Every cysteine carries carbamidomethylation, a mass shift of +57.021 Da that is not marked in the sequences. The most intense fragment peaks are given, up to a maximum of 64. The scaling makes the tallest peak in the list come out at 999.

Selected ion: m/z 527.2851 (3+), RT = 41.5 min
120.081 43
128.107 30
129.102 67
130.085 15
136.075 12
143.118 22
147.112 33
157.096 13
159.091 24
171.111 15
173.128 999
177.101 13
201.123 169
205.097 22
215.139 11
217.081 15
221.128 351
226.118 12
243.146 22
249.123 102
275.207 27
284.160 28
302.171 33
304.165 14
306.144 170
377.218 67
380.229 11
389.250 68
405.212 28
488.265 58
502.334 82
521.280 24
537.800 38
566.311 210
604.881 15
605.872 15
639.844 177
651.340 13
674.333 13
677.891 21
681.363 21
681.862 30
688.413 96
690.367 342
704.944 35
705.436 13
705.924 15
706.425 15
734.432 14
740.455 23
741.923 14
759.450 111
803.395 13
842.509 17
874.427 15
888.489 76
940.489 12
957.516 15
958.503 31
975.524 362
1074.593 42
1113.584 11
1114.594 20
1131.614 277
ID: SITFGVSEAWLNKK (confidence 99%)
Mods: none
Intensity explained: 92%
Observed mass: 1578.833 Da
Order taken from the database: S1-I2
Peaks accounted for:
147.112: y1+
275.207: y2+
389.250: y3+
502.334: y4+
688.413: y5+
759.450: y6+
380.229: y6++
888.489: y7+
975.524: y8+
488.265: y8++
1074.593: y9+
537.800: y9++
1131.614: y10+
566.311: y10++
639.844: y11++
690.367: y12++
201.123: b2+
302.171: b3+
129.102: y1-H2O+
130.085: y1-NH3+
957.516: y8-H2O+
958.503: y8-NH3+
1114.594: y10-NH3+
681.363: y12-H2O++
284.160: b3-H2O+
803.395: b8-H2O+
874.427: b9-H2O+
173.128: a2+
521.280: parent-H2O+++
157.096: GV internal
177.101: FG-CO internal
205.097: FG internal
215.139: IT internal
217.081: SE internal
221.128: TF-CO internal
243.146: NK internal
249.123: TF internal
304.165: FGV internal
306.144: TFG internal
405.212: TFGV internal
120.081: imm(F)
159.091: imm(W)
681.862: y12-H2O++ isotope

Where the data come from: The protease used was trypsin. MS2 spectra: HCD, acquired on LTQ Orbitrap Elite.